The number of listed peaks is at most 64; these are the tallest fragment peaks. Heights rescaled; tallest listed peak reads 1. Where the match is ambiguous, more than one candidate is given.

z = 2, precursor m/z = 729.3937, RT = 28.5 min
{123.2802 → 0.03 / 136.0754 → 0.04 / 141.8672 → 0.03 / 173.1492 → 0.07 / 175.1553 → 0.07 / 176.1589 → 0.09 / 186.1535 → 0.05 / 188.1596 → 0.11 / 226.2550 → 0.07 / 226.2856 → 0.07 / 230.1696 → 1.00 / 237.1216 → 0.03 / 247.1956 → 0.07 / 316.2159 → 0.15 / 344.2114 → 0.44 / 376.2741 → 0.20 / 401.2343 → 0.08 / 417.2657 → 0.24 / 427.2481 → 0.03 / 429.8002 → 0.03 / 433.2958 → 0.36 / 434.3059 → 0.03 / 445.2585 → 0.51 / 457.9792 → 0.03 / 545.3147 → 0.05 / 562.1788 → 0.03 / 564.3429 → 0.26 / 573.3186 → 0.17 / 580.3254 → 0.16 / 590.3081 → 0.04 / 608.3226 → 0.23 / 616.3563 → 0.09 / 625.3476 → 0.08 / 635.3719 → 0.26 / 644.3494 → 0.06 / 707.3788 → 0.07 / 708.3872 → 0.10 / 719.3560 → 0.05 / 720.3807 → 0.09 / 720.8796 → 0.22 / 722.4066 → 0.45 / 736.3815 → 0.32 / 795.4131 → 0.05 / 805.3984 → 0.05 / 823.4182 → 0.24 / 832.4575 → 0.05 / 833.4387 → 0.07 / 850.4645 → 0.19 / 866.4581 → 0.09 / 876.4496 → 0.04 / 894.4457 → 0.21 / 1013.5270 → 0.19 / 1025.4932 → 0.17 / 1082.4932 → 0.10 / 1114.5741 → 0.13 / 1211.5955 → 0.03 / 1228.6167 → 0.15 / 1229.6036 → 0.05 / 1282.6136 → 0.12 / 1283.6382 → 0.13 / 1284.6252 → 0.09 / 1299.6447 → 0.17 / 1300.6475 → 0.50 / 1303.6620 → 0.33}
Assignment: (tmt)-NTYQSAMGK(tmt) [very high, 99%]
PTMs: a TMT 6/10/11-plex tag on the N-terminus and a TMT 6/10/11-plex tag on K9; Precursor error: -1.5 ppm; Share of listed intensity explained: 68%; Bonds covered: 8 of 8; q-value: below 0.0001; From protein: DNA-directed RNA polymerase II subunit RPB2 (POLR2B, P30876); Location: 722-730; Species: Homo sapiens; Neutral mass: 1456.773 Da; Residues the ladder does not order: none
Fragment annotation:
230.1696 cleaved tag
445.2585 b2+
722.4066 y5+
344.2114 b1+
433.2958 y2+
736.3815 b4+
635.3719 y4+
564.3429 y3+
823.4182 b5+
417.2657 a2+
608.3226 b3+
720.8796 prec-NH3++
894.4457 b6+
376.2741 y1+
850.4645 y6+
1013.5270 y7+
1025.4932 b7+
580.3254 a3+
316.2159 a1+
1114.5741 y8+
708.3872 a4+
866.4581 a6+
720.3807 prec-H2O++
833.4387 y6-NH3+
795.4131 a5+
805.3984 b5-H2O+
832.4575 y6-H2O+
719.3560 b4-NH3+
876.4496 b6-H2O+
590.3081 b3-H2O+
136.0754 Y immonium
427.2481 b2-H2O+

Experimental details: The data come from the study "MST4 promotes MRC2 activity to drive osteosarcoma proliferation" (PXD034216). Sample organism: Homo sapiens. Sample conditions: strain: SaOS-2; material: osteosarcoma cells; tmt mix: MST4 overexpression and empty vector control, three replicates each. Enzymatic digestion was performed using trypsin. Acquisition details: instrument Orbitrap Fusion, fragmentation HCD.